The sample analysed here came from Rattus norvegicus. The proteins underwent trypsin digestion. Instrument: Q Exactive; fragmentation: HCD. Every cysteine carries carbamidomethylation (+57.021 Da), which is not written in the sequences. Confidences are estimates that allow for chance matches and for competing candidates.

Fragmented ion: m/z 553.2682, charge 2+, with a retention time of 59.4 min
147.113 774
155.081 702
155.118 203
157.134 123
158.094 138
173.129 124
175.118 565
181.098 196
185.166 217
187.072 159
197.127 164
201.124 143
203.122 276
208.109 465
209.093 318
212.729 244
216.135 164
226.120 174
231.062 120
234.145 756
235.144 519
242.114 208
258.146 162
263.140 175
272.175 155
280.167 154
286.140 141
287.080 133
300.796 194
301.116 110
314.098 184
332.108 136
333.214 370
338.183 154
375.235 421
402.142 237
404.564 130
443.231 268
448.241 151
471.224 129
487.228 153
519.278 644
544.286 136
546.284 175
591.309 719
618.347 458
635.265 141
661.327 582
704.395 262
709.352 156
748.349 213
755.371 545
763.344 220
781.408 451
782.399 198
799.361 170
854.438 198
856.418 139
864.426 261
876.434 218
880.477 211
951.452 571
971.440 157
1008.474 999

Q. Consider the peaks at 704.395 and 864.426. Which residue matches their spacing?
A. Gap of 160.031 observed, consistent with residue mass 160.031 for cysteine (C) with carbamidomethylation.

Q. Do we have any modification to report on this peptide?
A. None to report.

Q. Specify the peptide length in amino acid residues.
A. 10 residues long.

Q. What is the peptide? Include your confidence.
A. PGSCITDSLR (0.99)

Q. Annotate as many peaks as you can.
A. 175.118 is y1, 375.235 is y3, 591.309 is y5, 704.395 is y6, 864.426 is y7, 951.452 is y8, 1008.474 is y9, 155.081 is b2, 242.114 is b3, 402.142 is b4, 158.094 is y1-NH3